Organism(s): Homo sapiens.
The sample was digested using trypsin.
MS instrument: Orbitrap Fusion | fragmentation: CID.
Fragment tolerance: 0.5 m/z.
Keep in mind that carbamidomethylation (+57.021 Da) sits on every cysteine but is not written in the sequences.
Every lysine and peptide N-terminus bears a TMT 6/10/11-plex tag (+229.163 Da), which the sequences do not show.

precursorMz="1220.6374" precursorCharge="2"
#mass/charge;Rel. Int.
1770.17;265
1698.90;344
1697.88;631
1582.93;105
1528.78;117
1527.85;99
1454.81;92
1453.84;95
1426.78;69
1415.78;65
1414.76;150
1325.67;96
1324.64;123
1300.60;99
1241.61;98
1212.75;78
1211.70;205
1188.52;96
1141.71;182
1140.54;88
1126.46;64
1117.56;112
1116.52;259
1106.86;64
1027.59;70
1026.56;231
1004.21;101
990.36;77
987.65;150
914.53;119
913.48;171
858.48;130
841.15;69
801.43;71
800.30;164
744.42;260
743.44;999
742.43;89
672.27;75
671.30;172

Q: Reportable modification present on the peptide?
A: None.

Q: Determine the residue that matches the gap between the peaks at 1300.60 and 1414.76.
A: Taking the difference yields 114.16, in agreement with asparagine (N), residue mass 114.04.

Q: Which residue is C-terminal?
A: Lysine [K].

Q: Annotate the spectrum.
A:
y5: 743.44
y6: 858.48
y7: 987.65
y8: 1116.52
y10: 1300.60
y11: 1414.76
y12: 1527.85
y14: 1770.17
b3: 671.30
b4: 800.30
b5: 913.48
b6: 1026.56
b7: 1140.54
b9: 1324.64
b10: 1453.84
b11: 1582.93
b12: 1697.88
b3 iso1: 672.27
y5 iso1: 744.42
b4 iso1: 801.43
b5 iso1: 914.53
b6 iso1: 1027.59
y8 iso1: 1117.56
b9 iso1: 1325.67
y11 iso1: 1415.78
b10 iso1: 1454.81
y12 iso1: 1528.78
b12 iso1: 1698.90

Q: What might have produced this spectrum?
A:
* YYDEIINALEEDPAAQK - 0.99

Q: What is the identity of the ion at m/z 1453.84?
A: The peak at m/z 1453.84 comes from b10, that is, the first 10 residues (YYDEIINALE), charge 1+.

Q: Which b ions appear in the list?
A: b3, b4, b5, b6, b7, b9, b10, b11 and b12.

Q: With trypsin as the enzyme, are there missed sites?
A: Count: 0.

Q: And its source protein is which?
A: Plexin-B2 (PLXNB2, O15031), residues 1801 to 1817.